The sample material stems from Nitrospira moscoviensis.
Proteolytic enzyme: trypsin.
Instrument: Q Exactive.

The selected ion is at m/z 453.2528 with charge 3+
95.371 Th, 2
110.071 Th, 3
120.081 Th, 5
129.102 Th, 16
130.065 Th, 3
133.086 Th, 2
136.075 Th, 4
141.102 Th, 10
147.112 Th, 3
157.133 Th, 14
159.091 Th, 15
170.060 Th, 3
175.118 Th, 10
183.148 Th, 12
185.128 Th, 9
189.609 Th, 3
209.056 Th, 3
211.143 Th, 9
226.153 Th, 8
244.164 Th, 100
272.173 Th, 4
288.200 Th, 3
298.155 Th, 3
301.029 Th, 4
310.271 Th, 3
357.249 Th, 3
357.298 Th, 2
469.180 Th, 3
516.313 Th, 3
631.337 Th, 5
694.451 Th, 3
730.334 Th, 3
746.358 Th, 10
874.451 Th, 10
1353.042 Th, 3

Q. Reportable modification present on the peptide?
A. Modifications to report: none.

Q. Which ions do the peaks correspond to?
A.
ion	m/z
a2	157.13
W immonium	159.09
y1	175.12
b2	185.13
y2	288.20
y4	516.31
y5	631.34
y6	746.36
y7	874.45

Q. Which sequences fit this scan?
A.
1. LALWKDDDILR (confident, 99%)

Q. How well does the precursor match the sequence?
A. Compared with the calculated m/z (453.2540), the error amounts to -2.6 ppm.

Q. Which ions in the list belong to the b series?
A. b2.

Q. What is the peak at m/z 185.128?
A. What appears at m/z 185.128 is b2, namely the first 2 residues (LA), charge 1+.